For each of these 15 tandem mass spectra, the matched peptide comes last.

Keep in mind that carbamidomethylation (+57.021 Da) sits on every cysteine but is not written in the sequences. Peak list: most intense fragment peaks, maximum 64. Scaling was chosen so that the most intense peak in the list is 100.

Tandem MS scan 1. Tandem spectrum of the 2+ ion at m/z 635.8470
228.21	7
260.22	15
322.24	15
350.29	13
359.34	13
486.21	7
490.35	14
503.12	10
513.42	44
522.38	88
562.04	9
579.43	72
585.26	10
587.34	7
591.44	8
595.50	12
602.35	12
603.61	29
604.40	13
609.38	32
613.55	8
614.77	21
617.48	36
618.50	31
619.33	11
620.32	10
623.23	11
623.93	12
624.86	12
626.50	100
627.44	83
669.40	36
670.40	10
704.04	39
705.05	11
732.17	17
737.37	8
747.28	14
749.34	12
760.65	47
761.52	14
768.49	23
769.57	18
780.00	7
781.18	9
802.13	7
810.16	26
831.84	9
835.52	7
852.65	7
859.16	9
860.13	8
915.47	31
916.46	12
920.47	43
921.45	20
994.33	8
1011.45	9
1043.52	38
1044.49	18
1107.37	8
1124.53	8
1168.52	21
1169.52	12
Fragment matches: 260.22 y2 +LK; 359.34 y3 +V; 522.38 y4 +Y; 669.40 y5 +F; 768.49 y6 +V; 915.47 y7 +M[Oxidation]; 1043.52 y8 +Q; 579.43 y9++ +N; 228.21 b2 +IN; 503.12 b4 +QM[Oxidation]; 602.35 b5 +V; 749.34 b6 +F; 1011.45 b8 +YV; 1124.53 b9 +L; 486.21 b4-NH3; 585.26 b5-NH3; 626.50 prec-H2O++; 670.40 y5 M+1; 916.46 y7 M+1; 1044.49 y8 M+1
Sequence: INQM[Oxidation]VFYVLK - secure
PTMs: oxidation on M4
Formula: C60H95N13O15S
Calculated monoisotopic mass: 1269.6791 Da
Order not shown by the fragments: none

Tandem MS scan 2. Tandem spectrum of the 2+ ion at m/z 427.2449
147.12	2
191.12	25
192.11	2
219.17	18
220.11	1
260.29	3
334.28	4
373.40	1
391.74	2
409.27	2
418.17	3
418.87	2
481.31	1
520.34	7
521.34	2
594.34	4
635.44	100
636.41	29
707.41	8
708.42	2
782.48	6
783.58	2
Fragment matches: 147.12 y1 +K; 260.29 y2 +I; 373.40 y3 +L; 520.34 y4 +F; 635.44 y5 +D; 782.48 y6 +F; 391.74 y6++; 219.17 b2 +AF; 334.28 b3 +D; 481.31 b4 +F; 594.34 b5 +L; 707.41 b6 +I; 191.12 a2; 521.34 y4 M+1; 636.41 y5 M+1; 708.42 b6 M+1; 783.58 y6 M+1
Sequence: AFDFLIK - secure
PTMs: none
Formula: C43H64N8O10
Calculated monoisotopic mass: 852.4745 Da
Order not shown by the fragments: none

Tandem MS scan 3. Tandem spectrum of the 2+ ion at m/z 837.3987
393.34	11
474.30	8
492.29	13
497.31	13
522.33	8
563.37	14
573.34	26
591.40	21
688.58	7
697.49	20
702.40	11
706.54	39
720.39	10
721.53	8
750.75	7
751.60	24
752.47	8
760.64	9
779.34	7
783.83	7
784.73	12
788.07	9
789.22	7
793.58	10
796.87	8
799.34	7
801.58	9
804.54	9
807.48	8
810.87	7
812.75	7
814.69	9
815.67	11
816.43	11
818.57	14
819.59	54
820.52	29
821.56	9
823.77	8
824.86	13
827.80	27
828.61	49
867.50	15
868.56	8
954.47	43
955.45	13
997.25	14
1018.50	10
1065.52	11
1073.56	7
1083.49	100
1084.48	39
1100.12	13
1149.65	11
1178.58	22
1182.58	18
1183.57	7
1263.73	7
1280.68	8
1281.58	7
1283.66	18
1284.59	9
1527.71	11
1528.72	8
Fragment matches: 393.34 y3 +FVK; 522.33 y4 +E; 752.47 y6 +TE; 867.50 y7 +D; 954.47 y8 +S; 1083.49 y9 +E; 1182.58 y10 +V; 1283.66 y11 +T; 706.54 y12++ +Q; 788.07 y13++ +Y; 492.29 b4; 591.40 b5 +V; 720.39 b6 +E; 807.48 b7 +S; 1281.58 b11; 1527.71 b13 +FV; 1065.52 y9-H2O; 697.49 y12-H2O++; 474.30 b4-H2O; 573.34 b5-H2O; 702.40 b6-H2O; 1263.73 b11-H2O; 563.37 a5; 828.61 prec-H2O++; 868.56 y7 M+1; 955.45 y8 M+1; 1084.48 y9 M+1; 1183.57 y10 M+1; 1284.59 y11 M+1; 1528.72 b13 M+1
Sequence: VYQTVESDTEEFVK - secure
PTMs: none
Formula: C74H112N16O28
Calculated monoisotopic mass: 1672.7832 Da
Order not shown by the fragments: T9-E10, F12-V13

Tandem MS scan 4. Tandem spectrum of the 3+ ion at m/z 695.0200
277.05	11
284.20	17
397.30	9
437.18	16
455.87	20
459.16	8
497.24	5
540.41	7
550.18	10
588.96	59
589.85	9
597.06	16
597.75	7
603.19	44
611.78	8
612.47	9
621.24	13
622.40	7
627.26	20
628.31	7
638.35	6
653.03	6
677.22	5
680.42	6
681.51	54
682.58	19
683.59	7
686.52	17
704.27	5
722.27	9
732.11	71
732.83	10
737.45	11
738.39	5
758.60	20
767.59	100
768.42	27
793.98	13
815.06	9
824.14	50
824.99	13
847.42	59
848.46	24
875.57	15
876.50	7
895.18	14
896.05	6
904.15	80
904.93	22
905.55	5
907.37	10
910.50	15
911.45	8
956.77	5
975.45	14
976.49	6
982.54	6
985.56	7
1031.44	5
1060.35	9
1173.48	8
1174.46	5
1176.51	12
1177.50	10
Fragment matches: 982.54 y7; 540.41 y8++ +P; 1176.51 y9 +P; 588.96 y9++; 653.03 y10++ +K; 681.51 y11++ +G; 732.11 y12++ +T; 767.59 y13++ +A; 824.14 y14++ +L; 904.15 y15++ +C; 277.05 b2 +FE; 437.18 b3 +C; 550.18 b4 +L; 621.24 b5 +A; 722.27 b6 +T; 907.37 b8 +GK; 758.60 y13-H2O++; 815.06 y14-H2O++; 704.27 b6-H2O; 603.19 y15+++ or b5-H2O; 895.18 y15-H2O++ or b15++; 622.40 b5 M+1; 1177.50 y9 M+1
Sequence: FECLATGKPPPEYLWFK - secure
PTMs: only the fixed ones
Formula: C101H143N21O25S
Calculated monoisotopic mass: 2082.0285 Da
Order not shown by the fragments: F1-E2, P11-K17

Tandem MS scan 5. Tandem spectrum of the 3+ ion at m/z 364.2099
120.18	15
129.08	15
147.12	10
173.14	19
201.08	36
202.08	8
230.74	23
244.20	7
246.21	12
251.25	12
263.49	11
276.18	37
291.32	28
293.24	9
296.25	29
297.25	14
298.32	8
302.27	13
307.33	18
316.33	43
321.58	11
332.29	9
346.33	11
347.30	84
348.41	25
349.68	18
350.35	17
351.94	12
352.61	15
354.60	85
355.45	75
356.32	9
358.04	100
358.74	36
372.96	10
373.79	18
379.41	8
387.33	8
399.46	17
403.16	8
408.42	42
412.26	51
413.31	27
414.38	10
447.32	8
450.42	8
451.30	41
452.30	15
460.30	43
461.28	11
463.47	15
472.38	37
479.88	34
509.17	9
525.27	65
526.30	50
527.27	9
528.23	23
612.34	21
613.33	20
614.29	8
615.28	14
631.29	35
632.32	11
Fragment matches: 147.12 y1 +K; 246.21 y2 +V; 347.30 y3 +T; 460.30 y4 +I; 230.74 y4++; 408.42 y7++ +PEE; 472.38 y8++ +K; 276.18 b2 +FK; 631.29 b5 +PEE; 316.33 b5++; 372.96 b6++ +I; 461.28 y4 M+1; 632.32 b5 M+1
Sequence: FKPEEITVK - secure
PTMs: none
Formula: C51H83N11O15
Calculated monoisotopic mass: 1089.6070 Da
Order not shown by the fragments: P3-E5

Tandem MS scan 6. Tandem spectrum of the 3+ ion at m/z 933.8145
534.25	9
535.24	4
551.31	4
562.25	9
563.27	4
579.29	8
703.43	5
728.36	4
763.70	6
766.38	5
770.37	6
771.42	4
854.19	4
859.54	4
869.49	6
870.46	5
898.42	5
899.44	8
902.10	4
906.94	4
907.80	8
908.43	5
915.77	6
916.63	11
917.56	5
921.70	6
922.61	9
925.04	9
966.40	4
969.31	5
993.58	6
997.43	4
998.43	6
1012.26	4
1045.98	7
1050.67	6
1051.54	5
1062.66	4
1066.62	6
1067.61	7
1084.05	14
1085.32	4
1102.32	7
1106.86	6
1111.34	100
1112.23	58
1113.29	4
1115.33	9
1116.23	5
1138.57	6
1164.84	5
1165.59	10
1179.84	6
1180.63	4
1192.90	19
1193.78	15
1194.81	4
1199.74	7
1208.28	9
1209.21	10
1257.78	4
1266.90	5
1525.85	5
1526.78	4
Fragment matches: 1525.85 y13; 925.04 y16++ +PLL; 1012.26 y18++ +SS; 1062.66 y19++ +T; 1111.34 y20++ +P; 1192.90 y21++ +Y; 579.29 b5; 1066.62 y9-NH3; 562.25 b5-NH3; 563.27 b5-NH3 M+1; 1526.78 y13 M+1
Sequence: GPNFYPTSSPLLPTDEILEHPALYK - probable
PTMs: none
Formula: C131H195N29O39
Calculated monoisotopic mass: 2798.4167 Da
Order not shown by the fragments: G1-F4, P10-L12, P13-K25

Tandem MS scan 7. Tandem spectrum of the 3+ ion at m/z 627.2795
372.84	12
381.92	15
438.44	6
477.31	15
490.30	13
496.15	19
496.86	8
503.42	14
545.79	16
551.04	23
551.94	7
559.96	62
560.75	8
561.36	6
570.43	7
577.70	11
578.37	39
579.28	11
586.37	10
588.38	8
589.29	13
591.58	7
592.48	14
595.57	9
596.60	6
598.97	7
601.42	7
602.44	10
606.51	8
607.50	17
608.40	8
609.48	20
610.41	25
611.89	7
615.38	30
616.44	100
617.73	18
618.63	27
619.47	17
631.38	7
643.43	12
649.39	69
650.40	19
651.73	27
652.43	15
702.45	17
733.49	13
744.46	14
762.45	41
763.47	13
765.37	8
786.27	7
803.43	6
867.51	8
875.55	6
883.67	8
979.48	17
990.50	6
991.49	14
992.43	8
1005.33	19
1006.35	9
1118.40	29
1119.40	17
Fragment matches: 477.31 y4; 578.37 y5 +T; 649.39 y6 +A; 762.45 y7 +I; 381.92 y7++; 875.55 y8 +I; 438.44 y8++; 990.50 y9 +D; 496.15 y9++; 589.29 y16+++; 1005.33 b9; 503.42 b9++; 1118.40 b10 +I; 559.96 b10++; 616.44 b11++ +I; 702.45 b13++ +AT; 867.51 b16++ +DSQ; 561.36 y5-NH3; 631.38 y6-H2O; 744.46 y7-H2O; 786.27 b7-NH3; 607.50 b11-H2O++; 579.28 y5 M+1; 650.40 y6 M+1; 763.47 y7 M+1; 1006.35 b9 M+1; 1119.40 b10 M+1
Sequence: DYTHGDNSDIIATDSQK - secure
PTMs: none
Formula: C77H118N22O33
Calculated monoisotopic mass: 1878.8232 Da
Order not shown by the fragments: Y2-S8, D14-Q16

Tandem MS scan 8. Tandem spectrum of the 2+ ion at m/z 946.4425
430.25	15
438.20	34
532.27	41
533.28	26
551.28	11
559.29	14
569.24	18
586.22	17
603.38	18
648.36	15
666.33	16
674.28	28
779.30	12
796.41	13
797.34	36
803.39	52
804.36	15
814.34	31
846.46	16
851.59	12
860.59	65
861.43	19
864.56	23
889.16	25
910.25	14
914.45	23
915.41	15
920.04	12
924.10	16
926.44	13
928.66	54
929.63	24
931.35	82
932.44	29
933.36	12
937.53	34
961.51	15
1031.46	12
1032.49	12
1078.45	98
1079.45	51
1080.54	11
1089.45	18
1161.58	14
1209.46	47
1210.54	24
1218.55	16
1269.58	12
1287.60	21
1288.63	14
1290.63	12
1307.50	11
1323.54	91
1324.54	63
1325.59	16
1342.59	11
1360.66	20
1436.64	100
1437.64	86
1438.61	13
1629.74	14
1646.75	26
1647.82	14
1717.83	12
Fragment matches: 430.25 y4; 559.29 y5 +E; 674.28 y6 +D; 803.39 y7 +E; 931.35 y8 +Q; 1078.45 y9 +F; 1209.46 y10 +M; 1323.54 y11 +N; 1436.64 y12 +L; 860.59 y15++ +PSV; 889.16 y16++ +G; 569.24 b6; 814.34 b8 +NM; 961.51 b9 +F; 1089.45 b10 +Q; 1218.55 b11 +E; 1646.75 b15; 1717.83 b16 +A; 438.20 b5-H2O; 551.28 b6-H2O; 666.33 b7-NH3; 796.41 b8-H2O; 797.34 b8-NH3; 1629.74 b15-NH3; 937.53 prec-H2O++; 804.36 y7 M+1; 932.44 y8 M+1; 1079.45 y9 M+1; 1210.54 y10 M+1; 1324.54 y11 M+1; 1437.64 y12 M+1; 1647.82 b15 M+1
Sequence: DGPSVLNMFQEDEAIAR - secure
PTMs: none
Formula: C80H126N22O29S
Calculated monoisotopic mass: 1890.8782 Da
Order not shown by the fragments: P3-V5, A14-I15

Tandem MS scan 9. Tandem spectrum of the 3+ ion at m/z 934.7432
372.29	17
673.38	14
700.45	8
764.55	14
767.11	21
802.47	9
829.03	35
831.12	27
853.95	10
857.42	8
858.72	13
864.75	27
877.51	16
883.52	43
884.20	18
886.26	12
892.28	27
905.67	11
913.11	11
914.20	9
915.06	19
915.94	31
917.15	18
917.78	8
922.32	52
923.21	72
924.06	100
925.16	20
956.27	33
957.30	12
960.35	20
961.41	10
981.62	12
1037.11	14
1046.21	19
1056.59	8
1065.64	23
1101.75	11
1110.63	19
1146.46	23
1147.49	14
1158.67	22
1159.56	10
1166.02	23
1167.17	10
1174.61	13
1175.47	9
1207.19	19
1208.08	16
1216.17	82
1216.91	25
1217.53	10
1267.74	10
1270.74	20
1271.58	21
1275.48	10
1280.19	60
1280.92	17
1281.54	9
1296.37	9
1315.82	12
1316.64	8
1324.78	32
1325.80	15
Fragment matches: 372.29 y3 +KPK; 673.38 y6 +GED; 802.47 y7 +E; 960.35 y9 +GT; 1146.46 y11 +GE; 1275.48 y12 +E; 831.12 y15++ +KKE; 924.06 y17++ +GE; 981.62 y18++ +D; 1046.21 y19++ +E; 1110.63 y20++ +E; 1174.61 y21++ +Q; 1267.74 y23++ +GE; 1296.37 y24++ +G; 1324.78 y25++ +G; 883.52 y25+++; 915.94 y26+++ +P; 956.27 b10; 764.55 b15++; 829.03 b16++ +E; 857.42 b17++ +G; 922.32 b18++ +E; 1065.64 b21++ +GTE; 1158.67 b23++ +GE; 1216.17 b24++ +D; 1280.19 b25++ +K; 1056.59 b21-H2O++; 957.30 b10 M+1; 961.41 y9 M+1; 1147.49 y11 M+1
Sequence: GPGGGEQEEDGEKKEEGEGTEGEDKPK - secure
PTMs: none
Formula: C112H176N32O52
Calculated monoisotopic mass: 2801.2111 Da
Order not shown by the fragments: G5-E6, G11-E12, K13-E15, G19-T20, G22-E23, P26-K27

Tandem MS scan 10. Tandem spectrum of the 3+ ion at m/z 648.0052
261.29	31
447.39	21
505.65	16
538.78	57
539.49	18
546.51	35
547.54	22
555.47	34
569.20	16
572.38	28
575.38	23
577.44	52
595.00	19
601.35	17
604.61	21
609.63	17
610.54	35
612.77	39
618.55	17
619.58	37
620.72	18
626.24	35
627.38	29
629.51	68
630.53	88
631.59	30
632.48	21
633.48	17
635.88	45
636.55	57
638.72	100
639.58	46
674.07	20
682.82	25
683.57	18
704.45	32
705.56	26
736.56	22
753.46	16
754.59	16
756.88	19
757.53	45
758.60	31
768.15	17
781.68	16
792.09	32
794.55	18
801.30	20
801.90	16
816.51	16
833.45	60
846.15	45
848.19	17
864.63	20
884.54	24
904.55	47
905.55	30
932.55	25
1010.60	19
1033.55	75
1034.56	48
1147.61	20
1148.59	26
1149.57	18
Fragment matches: 447.39 y4; 575.38 y5 +Q; 704.45 y6 +E; 833.45 y7 +E; 932.55 y8 +V; 595.00 y10++ +QQ; 794.55 y14++; 1010.60 b9; 555.47 b10++ +V; 792.09 b14++; 884.54 b16++ +NA; 736.56 b7-H2O; 546.51 b10-H2O++
Sequence: QLISALQQQVEEQSNAR - probable
PTMs: none
Formula: C80H136N26O30
Calculated monoisotopic mass: 1940.9916 Da
Order not shown by the fragments: Q1-I3, S4-Q7, N15-A16

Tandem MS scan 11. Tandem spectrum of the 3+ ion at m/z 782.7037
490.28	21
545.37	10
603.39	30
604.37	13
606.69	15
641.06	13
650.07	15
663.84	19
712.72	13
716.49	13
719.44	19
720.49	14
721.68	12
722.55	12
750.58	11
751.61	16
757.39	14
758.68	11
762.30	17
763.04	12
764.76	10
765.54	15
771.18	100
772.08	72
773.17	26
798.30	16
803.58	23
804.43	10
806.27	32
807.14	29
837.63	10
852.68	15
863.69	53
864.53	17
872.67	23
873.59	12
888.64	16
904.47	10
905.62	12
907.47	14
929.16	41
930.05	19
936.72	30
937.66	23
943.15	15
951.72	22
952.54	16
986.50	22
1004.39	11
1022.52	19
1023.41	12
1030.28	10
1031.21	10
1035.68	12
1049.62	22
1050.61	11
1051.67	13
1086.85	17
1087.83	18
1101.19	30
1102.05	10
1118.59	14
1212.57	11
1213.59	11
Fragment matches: 490.28 y4; 603.39 y5 +L; 716.49 y6 +I; 803.58 y7 +S; 904.47 y8 +T; 1051.67 y9 +F; 863.69 y15++; 872.67 b15++; 929.16 b16++ +L; 986.50 b17++ +D; 1030.28 b18++ +S; 1086.85 b19++ +L; 604.37 y5 M+1; 804.43 y7 M+1
Sequence: [Acetyl]-SSEKFESLDDDFTSILDSLR - secure
PTMs: acetylation on the N-terminus
Formula: C101H156N24O40
Calculated monoisotopic mass: 2345.0911 Da
Order not shown by the fragments: S1-F5, E6-D11

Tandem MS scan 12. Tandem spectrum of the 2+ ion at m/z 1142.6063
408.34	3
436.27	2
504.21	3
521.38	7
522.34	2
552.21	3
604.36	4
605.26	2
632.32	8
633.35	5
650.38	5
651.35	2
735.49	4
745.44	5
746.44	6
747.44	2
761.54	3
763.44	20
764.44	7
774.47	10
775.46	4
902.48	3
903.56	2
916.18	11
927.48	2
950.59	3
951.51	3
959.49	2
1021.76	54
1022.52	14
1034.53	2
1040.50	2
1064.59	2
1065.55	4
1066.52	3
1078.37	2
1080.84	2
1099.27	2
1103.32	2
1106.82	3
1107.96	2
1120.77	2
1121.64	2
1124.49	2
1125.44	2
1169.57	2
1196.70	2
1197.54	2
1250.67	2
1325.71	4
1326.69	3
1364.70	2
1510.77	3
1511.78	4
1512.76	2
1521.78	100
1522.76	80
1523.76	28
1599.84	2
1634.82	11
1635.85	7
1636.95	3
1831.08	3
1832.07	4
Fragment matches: 774.47 y7; 902.48 y8 +Q; 1065.55 y9 +Y; 1196.70 y10 +M; 1325.71 y11 +E; 1521.78 y13 +PV; 761.54 y13++; 1634.82 y14 +I; 1831.08 y16 +PV; 916.18 y16++; 1021.76 y18++ +PN; 650.38 b6; 763.44 b7 +I; 959.49 b9 +PV; 1510.77 b13; 436.27 b4-H2O; 632.32 b6-H2O; 745.44 b7-H2O; 746.44 b7-NH3; 1364.70 b12-H2O; 735.49 a7; 651.35 b6 M+1; 747.44 b7-NH3 M+1; 764.44 b7 M+1; 775.46 y7 M+1; 903.56 y8 M+1; 1066.52 y9 M+1; 1326.69 y11 M+1; 1522.76 y13 M+1; 1635.85 y14 M+1; 1832.07 y16 M+1
Sequence: ELPNPVIPVEMYQPFIQAAK - secure
PTMs: none
Formula: C107H166N24O29S
Calculated monoisotopic mass: 2283.1973 Da
Order not shown by the fragments: E1-L2, P3-N4, P5-V6, P8-V9, P14-K20

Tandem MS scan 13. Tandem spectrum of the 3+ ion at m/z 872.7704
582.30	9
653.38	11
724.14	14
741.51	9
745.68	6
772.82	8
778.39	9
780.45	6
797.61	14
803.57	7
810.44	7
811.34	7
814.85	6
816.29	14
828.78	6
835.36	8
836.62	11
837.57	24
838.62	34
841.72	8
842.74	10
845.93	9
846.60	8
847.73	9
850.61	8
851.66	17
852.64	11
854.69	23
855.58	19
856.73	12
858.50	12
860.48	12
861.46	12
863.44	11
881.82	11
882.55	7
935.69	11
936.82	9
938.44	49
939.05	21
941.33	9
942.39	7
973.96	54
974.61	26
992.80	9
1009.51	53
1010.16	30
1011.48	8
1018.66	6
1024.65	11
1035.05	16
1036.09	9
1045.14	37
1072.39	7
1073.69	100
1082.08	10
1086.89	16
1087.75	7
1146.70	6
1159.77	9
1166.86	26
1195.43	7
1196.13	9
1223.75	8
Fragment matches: 858.50 y7; 1018.66 y8 +C; 1146.70 y10 +GA; 838.62 y15++; 938.44 y17++ +IS; 973.96 y18++ +A; 1009.51 y19++ +A; 1045.14 y20++ +A; 1073.69 y21++ +G; 1166.86 y22++ +W; 1223.75 y23++ +N; 741.51 b8
Sequence: GLNWGAAAISNASWAGACLDDVLKR - secure
PTMs: only the fixed ones
Formula: C114H178N34O35S
Calculated monoisotopic mass: 2615.2915 Da
Order not shown by the fragments: G1-L2, I9-S10, N11-A15, G16-A17, L19-R25

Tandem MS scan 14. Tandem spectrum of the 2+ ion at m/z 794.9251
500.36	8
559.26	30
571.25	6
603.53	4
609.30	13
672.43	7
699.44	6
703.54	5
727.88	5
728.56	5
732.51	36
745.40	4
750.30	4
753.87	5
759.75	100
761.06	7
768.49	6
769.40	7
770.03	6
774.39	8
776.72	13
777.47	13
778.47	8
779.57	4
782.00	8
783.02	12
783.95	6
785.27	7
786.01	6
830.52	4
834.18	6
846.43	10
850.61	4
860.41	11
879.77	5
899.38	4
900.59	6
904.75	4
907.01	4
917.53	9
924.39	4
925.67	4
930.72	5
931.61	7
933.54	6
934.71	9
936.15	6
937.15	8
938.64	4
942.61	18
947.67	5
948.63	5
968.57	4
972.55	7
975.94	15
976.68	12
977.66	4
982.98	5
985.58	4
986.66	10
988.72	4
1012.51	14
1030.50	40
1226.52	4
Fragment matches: 559.26 y5; 672.43 y6 +L; 860.41 y8 +TS; 830.52 b8; 917.53 b9 +S; 1030.50 b10 +L; 899.38 b9-H2O; 1012.51 b10-H2O
Sequence: QLTISSVTSLPVSEQ - probable
PTMs: none
Formula: C68H117N17O26
Calculated monoisotopic mass: 1587.8356 Da
Order not shown by the fragments: Q1-V7, P11-Q15

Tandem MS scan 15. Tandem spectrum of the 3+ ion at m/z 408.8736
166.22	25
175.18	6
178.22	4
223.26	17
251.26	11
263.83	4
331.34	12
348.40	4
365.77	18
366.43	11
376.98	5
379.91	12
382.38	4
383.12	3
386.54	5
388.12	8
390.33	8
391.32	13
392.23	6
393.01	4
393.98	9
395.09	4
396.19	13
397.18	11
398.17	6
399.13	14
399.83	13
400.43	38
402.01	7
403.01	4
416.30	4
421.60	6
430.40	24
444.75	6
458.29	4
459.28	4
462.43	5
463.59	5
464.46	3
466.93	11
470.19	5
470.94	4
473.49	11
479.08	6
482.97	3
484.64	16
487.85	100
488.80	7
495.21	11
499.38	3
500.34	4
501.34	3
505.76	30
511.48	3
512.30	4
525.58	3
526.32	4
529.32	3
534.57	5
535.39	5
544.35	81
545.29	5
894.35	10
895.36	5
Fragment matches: 175.18 y1 +R; 331.34 y2 +R; 166.22 y2++; 365.77 y6++; 430.40 y7++ +E; 487.85 y8++ +D; 544.35 y9++ +I; 251.26 b2 +HI; 495.21 b4 +DE; 390.33 b7++ +VNA; 894.35 b8 +D; 499.38 y4-H2O; 500.34 y4-NH3; 223.26 a2; 895.36 b8 M+1
Sequence: HIDEVNADRR - secure
PTMs: none
Formula: C49H81N19O18
Calculated monoisotopic mass: 1223.6007 Da
Order not shown by the fragments: V5-A7

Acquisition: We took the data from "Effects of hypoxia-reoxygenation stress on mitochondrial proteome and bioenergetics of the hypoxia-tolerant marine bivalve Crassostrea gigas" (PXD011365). The sample comes from Magallana gigas. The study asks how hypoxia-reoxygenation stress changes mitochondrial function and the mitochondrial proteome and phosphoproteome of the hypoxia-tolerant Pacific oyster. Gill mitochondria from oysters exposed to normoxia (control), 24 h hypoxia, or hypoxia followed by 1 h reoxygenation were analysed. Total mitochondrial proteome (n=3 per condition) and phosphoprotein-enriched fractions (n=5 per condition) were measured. For digestion, trypsin was used. Fragment masses are of low resolution, good to about 0.5 m/z.